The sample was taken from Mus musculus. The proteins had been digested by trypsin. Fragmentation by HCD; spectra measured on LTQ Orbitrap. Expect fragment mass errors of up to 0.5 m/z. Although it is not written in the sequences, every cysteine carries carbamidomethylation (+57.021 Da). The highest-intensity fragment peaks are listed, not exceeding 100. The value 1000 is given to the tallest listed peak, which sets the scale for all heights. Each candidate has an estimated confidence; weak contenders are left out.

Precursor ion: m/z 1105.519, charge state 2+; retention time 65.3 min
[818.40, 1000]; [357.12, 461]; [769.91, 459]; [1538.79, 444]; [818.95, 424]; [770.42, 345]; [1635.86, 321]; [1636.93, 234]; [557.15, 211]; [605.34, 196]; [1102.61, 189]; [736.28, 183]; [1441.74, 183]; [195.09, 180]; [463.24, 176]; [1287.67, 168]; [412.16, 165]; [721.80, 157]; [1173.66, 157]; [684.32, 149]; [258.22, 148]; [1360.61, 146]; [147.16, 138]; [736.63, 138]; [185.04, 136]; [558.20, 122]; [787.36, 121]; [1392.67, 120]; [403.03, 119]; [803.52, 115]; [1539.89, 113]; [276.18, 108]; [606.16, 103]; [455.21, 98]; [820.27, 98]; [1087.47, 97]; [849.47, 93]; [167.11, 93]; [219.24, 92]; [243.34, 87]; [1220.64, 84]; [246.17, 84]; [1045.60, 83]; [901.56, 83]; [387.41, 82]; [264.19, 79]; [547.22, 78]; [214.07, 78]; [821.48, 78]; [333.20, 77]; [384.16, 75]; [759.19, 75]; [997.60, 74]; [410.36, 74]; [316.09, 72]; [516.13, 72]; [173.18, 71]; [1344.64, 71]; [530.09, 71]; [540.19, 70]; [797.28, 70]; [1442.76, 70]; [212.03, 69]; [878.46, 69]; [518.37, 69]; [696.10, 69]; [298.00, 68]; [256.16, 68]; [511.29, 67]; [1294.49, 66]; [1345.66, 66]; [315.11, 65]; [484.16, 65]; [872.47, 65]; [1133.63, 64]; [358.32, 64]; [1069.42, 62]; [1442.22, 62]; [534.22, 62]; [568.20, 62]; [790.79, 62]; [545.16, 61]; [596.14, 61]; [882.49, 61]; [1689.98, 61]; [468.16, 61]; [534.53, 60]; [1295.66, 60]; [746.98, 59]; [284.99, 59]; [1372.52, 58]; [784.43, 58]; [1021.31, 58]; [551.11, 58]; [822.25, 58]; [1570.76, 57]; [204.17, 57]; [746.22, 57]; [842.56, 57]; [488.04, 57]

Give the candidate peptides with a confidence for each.
1. [-17.0265]-QMNMSPPPGNAGPVIMSLEEK 0.99

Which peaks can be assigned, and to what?
147.16: y1
258.22: y2-18
276.18: y2
357.12: b3
358.32: b3 iso1
488.04: b4
518.37: y4
547.22: a5
557.15: b5-18
605.34: y5
606.16: y5 iso1
736.28: y6
769.91: y15^2
818.40: y16^2
849.47: y7
1045.60: y9
1102.61: y10
1173.66: y11
1287.67: y12
1441.74: y14
1538.79: y15
1539.89: y15 iso1
1635.86: y16
1636.93: y16 iso1

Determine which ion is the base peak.
Assignment for m/z 818.40: y16^2, i.e. the last 16 residues (PPPGNAGPVIMSLEEK), charge 2+.